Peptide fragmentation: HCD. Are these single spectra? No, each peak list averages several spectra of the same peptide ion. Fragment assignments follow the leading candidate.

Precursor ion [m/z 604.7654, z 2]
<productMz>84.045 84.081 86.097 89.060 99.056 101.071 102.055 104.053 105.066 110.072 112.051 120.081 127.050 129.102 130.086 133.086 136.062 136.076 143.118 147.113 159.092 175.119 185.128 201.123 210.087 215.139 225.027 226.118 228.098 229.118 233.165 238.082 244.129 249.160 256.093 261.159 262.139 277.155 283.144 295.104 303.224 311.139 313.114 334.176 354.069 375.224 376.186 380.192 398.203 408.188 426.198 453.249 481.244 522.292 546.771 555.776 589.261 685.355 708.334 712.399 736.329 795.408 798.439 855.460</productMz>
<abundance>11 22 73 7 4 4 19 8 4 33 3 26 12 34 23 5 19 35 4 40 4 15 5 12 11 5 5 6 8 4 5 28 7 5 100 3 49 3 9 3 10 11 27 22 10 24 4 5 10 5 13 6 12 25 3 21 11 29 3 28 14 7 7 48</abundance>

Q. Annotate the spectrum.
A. 147.113: y(1) +K | 262.139: y(2) +D | 375.224: y(3) +I | 522.292: y(4) +F | 685.355: y(5) +Y | 798.439: y(6) +L | 855.460: y(7) +G | 225.027: b(2) +S(ph)G | 354.069: b(3) +E | 129.102: y(1)-H2O | 130.086: y(1)-NH3 | 244.129: y(2)-H2O | 334.176: y(5)-H2O++ | 127.050: b(2)-H3PO4 | 256.093: b(3)-H3PO4 | 313.114: b(4)-H3PO4 | 426.198: b(5)-H3PO4 | 589.261: b(6)-H3PO4 | 736.329: b(7)-H3PO4 | 555.776: precursor-H3PO4++ | 201.123: ID-CO internal | 229.118: ID internal | 233.165: FI-CO internal | 249.160: LY-CO internal | 261.159: FI internal | 277.155: LY internal | 283.144: YF-CO internal | 311.139: YF internal | 376.186: FID internal | 481.244: GLYF internal | 84.045: immonium E-H2O | 84.081: immonium K-NH3 | 86.097: immonium L/I | 102.055: immonium E | 120.081: immonium F | 136.076: immonium Y

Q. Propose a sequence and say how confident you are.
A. S(ph)GEGLYFIDK
Posterior probability: 99%

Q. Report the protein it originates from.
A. Bacterial non-heme ferritin (ftnA, P0A998), residues 147 to 156.

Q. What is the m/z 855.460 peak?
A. The annotation at m/z 855.460 is y(7), which stands for the last 7 residues (GLYFIDK), charge 1+.